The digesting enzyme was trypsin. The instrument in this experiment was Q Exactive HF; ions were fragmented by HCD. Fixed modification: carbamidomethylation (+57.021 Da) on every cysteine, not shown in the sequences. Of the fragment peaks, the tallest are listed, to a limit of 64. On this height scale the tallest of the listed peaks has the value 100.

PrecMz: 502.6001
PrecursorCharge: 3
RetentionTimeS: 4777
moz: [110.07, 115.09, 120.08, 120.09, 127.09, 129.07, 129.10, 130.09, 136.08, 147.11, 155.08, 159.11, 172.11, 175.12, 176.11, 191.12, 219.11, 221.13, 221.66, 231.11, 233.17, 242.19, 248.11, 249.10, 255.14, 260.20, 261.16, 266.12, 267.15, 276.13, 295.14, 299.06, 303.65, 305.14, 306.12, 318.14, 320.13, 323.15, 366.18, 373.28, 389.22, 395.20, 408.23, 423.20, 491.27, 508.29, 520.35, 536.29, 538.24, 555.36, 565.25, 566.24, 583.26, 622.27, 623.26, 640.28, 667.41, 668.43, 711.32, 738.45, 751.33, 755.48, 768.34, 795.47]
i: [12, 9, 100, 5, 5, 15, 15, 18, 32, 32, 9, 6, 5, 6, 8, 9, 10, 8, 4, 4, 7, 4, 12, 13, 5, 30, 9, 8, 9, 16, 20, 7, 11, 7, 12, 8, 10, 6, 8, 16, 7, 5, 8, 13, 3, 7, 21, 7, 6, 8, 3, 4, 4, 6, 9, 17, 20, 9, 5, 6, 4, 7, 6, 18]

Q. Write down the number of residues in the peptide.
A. It has 14 residues.

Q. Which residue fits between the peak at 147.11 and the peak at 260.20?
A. With a residue mass of 113.08, leucine or isoleucine (L/I) matches the gap of 113.09.

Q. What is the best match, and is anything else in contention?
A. QHGPYGAGAFFILK, probability 0.99

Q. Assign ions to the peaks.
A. immonium H = 110.07 | immonium F = 120.08 | int. GP-CO = 127.09 | int. GA = 129.07 | y1-H2O = 129.10 | y1-NH3 = 130.09 | immonium Y = 136.08 | y1 = 147.11 | int. GP = 155.08 | int. AF-CO = 191.12 | int. AF = 219.11 | int. FI-CO = 233.17 | y2-H2O = 242.19 | b2-H2O = 248.11 | b2-NH3 = 249.10 | y2 = 260.20 | int. FI = 261.16 | b2 = 266.12 | int. FF-CO = 267.15 | int. GAF = 276.13 | int. FF = 295.14 | b3-H2O = 305.14 | b3-NH3 = 306.12 | int. GPY = 318.14 | b3 = 323.15 | int. AFF = 366.18 | y3 = 373.28 | int. FFI = 408.23 | int. GAFF = 423.20 | y4 = 520.35 | b5-H2O = 565.25 | b5-NH3 = 566.24 | b5 = 583.26 | b6-H2O = 622.27 | b6-NH3 = 623.26 | b6 = 640.28 | y5 = 667.41 | b7 = 711.32 | y6 = 738.45 | b8 = 768.34 | y7 = 795.47

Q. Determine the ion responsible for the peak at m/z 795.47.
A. m/z 795.47 is due to y7, that is, the last 7 residues (GAFFILK), charge 1+.

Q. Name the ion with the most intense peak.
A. Peak m/z 120.08 -> immonium F: the immonium ion of phenylalanine.

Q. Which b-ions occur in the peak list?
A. b2, b3, b5, b6, b7 and b8.

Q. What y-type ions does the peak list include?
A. y1, y2, y3, y4, y5, y6 and y7.